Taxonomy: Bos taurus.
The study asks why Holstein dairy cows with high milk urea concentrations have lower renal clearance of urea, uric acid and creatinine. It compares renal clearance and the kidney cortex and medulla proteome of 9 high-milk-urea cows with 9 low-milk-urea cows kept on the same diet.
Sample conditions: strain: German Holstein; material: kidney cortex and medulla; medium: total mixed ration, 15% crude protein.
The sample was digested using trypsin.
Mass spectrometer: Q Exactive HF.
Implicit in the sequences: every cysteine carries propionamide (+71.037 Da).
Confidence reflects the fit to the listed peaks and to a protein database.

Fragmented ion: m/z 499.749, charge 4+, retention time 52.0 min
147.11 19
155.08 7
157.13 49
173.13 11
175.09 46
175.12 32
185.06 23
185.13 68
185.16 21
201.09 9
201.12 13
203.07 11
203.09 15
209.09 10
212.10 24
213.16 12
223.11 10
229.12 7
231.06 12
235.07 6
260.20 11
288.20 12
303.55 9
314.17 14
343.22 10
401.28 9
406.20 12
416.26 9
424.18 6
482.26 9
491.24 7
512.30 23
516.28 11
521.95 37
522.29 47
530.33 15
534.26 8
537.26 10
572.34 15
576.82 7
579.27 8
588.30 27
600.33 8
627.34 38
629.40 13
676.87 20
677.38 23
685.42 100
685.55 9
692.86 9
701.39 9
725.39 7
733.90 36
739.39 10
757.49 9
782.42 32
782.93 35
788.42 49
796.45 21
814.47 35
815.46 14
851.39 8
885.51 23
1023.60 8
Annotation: 175.09: a(2) | 175.12: y(1) | 203.09: b(2) | 288.20: y(2) | 401.28: y(3) | 512.30: y(8)^2 | 521.95: y(13)^3 | 522.29: y(13)^3 isotope | 530.33: y(4) | 576.82: y(9)^2 | 627.34: y(10)^2 | 629.40: y(5) | 676.87: y(11)^2 | 677.38: y(11)^2 isotope | 725.39: y(12)-NH3^2 | 733.90: y(12)^2 | 757.49: y(6) | 782.42: y(13)^2 | 782.93: y(13)^2 isotope | 1023.60: y(8)
Peptide candidates:
* AMDDPNVTEHEKVELLR - secure, 99%
Mods: none
Formula: C84H138N24O30S
Explained intensity: 37%
Backbone bonds with an ion: 13 of 16
Source protein: Carnitine O-acetyltransferase (CRAT, Q08DN5)
Location: 481-497
Organism: Bos taurus
Order not shown by the fragments: A1-M2, H10-E11